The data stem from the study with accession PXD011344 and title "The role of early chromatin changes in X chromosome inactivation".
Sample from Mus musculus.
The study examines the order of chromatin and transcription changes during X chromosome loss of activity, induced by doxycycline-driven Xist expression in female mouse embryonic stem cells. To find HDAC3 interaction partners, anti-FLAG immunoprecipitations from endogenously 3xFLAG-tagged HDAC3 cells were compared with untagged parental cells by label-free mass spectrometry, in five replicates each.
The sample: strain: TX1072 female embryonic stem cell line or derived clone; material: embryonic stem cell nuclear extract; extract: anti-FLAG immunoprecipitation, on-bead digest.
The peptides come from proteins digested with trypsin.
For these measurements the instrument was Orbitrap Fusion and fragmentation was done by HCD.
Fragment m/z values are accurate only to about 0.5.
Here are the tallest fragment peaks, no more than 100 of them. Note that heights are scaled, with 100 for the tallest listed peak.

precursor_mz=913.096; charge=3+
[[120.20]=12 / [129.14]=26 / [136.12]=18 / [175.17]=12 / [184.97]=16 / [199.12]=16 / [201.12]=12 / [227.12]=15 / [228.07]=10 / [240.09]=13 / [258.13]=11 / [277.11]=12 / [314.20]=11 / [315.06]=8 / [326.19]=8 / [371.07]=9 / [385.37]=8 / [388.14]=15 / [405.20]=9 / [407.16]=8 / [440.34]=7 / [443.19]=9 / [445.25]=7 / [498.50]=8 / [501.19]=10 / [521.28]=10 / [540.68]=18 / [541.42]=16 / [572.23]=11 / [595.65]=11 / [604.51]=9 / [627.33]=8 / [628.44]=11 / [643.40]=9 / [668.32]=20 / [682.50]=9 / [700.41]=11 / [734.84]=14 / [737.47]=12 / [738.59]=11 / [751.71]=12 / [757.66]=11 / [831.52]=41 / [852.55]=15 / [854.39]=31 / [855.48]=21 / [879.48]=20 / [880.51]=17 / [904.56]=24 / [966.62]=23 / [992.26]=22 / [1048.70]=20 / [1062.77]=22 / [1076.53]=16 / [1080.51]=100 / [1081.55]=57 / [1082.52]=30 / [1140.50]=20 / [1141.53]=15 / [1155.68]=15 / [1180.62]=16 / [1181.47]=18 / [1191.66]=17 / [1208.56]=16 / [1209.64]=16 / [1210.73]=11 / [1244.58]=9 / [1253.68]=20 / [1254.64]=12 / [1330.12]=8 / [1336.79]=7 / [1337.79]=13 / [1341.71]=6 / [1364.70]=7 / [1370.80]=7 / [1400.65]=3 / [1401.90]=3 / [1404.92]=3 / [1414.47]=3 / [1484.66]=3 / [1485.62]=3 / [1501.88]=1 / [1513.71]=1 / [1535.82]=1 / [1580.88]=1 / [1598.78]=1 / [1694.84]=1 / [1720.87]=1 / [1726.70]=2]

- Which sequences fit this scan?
  1. GNFSAFMQKEIFEQPESVFNTMR, 99%

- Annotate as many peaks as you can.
  - y(1), 175.17
- y(3), 407.16
- y(4), 521.28
- y(5), 668.32
- y(7), 854.39
- y(9), 1080.51
- y(10), 1208.56
- y(12), 1484.66
- y(16)++, 992.26
- b(10), 1140.50
- b(11), 1253.68
- b(11)++, 627.33
- b(12), 1400.65
- y(17)-H2O++, 1048.70
- b(4)-H2O, 388.14
- F immonium, 120.20
- y(7) isotope, 855.48
- y(9) isotope, 1081.55
- b(10) isotope, 1141.53
- b(11) isotope, 1254.64
- y(12) isotope, 1485.62

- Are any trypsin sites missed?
  Missed cleavages: 1; C-terminal to K9.